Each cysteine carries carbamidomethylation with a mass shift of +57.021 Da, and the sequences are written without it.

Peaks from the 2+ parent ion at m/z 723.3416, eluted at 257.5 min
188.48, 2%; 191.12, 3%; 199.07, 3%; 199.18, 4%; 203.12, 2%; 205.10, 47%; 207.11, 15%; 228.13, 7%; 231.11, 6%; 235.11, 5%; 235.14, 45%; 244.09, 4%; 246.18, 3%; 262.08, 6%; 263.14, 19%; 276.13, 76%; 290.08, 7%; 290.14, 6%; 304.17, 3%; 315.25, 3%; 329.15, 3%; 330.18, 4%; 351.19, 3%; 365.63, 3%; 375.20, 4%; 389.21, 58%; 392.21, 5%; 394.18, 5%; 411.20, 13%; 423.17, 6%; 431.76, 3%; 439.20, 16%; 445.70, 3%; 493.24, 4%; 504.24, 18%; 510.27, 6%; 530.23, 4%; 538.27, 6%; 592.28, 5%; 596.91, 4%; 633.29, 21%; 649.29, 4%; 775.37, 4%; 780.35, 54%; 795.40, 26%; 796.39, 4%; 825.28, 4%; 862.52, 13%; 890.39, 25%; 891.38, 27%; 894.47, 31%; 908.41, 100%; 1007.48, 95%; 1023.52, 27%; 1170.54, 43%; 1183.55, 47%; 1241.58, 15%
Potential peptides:
1. GFAYVQFEDVRD | 0.99
Monoisotopic mass: 1444.6623 Da
Precursor error: +4.4 ppm
Matched intensity: 74%
Backbone bonds with an ion: 9 of 11
Labelled peaks: 205.10 (b2), 207.11 (AY-28 internal), 228.13 (VQ internal), 235.11 (AY internal), 235.14 (YV-28 internal), 263.14 (YV internal), 276.13 (b3), 290.14 (y2), 375.20 (VQF internal), 389.21 (y3), 411.20 (a4), 439.20 (b4), 445.70 (y7-18(2+)), 504.24 (y4), 510.27 (a5), 538.27 (b5), 633.29 (y5), 780.35 (y6), 890.39 (y7-18), 891.38 (y7-17), 908.41 (y7), 1007.48 (y8), 1170.54 (y9), 1241.58 (y10)

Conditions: organism=Homo sapiens. Sample conditions: material: cell lysate tryptic digest; method: 1D RP UHPLC-MS/MS, 600 min gradient. Spectra were acquired by HCD fragmentation.